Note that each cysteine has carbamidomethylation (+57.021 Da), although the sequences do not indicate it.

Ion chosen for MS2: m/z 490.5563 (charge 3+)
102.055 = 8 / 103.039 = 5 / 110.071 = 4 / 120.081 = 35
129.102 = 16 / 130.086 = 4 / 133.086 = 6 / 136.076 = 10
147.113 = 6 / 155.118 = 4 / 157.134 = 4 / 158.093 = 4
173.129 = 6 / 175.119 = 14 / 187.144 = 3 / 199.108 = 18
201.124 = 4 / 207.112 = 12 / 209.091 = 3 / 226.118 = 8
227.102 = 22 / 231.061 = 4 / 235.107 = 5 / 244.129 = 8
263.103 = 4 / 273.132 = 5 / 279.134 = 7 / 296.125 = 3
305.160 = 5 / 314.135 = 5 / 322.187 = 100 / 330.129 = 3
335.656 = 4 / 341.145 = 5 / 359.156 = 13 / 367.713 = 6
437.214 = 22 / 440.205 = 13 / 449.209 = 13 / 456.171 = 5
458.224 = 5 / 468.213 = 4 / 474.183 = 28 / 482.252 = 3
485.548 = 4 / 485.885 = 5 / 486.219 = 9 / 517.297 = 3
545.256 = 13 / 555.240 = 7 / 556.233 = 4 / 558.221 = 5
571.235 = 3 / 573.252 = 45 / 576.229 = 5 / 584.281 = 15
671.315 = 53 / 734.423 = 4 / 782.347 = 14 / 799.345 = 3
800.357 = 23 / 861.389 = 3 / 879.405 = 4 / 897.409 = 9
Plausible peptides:
1. DKDDVPESFDFR [firm, 99%]
PTMs: none; Molecular formula: C64H92N16O24; Calculated mass: 1468.6470 Da; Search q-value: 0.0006; Observed mass: 1468.647 Da; Termini: one end was not made by the enzyme; Residues whose order the peaks leave open: D1-K2
Peak assignments:
322.187: y2
671.315: y5
573.252: b5
120.081: imm. F
474.183: b4
800.357: y6
227.102: b2-NH3
437.214: y3
584.281: y4
782.347: y6-H2O
175.119: y1
359.156: b3
449.209: y7(2+)
440.205: y7-H2O(2+)
545.256: a5
207.112: internal SF-CO
897.409: y7
226.118: b2-H2O
102.055: imm. E
244.129: b2
555.240: b5-H2O
305.160: y2-NH3
235.107: internal SF
458.224: internal KDDV
314.135: internal PES
456.171: b4-H2O
341.145: b3-H2O
576.229: internal PESFD
335.656: b6(2+)
158.093: y1-NH3
879.405: y7-H2O
231.061: internal DD
263.103: internal FD
799.345: b7
330.129: internal DDV
296.125: internal PES-H2O

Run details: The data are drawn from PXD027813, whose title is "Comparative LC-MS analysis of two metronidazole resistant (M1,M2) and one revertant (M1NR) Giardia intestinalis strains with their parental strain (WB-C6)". Taxonomy: Giardia lamblia ATCC 50803. The digestion used trypsin. MS2 spectra: HCD, acquired on Q Exactive Plus.